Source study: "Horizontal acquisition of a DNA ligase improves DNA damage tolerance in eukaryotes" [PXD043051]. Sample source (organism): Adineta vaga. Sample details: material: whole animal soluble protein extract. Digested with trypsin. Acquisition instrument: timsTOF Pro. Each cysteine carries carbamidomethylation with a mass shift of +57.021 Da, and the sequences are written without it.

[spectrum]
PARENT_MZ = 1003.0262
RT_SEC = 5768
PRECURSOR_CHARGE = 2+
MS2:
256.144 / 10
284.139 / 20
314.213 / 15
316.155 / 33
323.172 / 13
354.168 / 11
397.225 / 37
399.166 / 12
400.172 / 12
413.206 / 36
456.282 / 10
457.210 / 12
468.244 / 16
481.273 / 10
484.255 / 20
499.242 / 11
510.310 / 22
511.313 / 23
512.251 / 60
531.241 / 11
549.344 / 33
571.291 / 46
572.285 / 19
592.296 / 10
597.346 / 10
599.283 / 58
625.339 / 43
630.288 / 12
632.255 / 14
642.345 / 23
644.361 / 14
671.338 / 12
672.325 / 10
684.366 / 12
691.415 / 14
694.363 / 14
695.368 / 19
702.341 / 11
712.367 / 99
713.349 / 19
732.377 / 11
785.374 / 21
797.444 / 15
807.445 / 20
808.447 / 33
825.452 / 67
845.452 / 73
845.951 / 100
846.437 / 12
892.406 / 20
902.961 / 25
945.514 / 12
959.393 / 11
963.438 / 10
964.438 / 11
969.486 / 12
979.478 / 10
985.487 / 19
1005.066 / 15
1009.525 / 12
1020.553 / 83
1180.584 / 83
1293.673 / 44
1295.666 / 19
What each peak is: 256.144 internal PW-CO; 284.139 internal PW; 316.155 b3; 397.225 internal PWL; 399.166 internal DPW; 413.206 b4; 510.310 internal PWLL; 512.251 internal IDPW; 549.344 y5; 571.291 a5; 599.283 b5; 694.363 b6-H2O; 695.368 y12-NH3++; 712.367 b6; 732.377 internal PTCLFL; 807.445 b7-H2O; 825.452 b7; 845.452 y14++; 845.951 y14++ isotope; 902.961 y15++; 985.487 b8; 1020.553 y9; 1180.584 y10; 1293.673 y11
Suggested sequence: SIDPWLLCPTCLFLAAK (0.99)
PTMs: only the fixed ones
Monoisotopic mass: 2004.0213 Da
Share of listed intensity explained: 63%
Bonds covered: 8 of 16
Precursor neutral mass: 2004.038 Da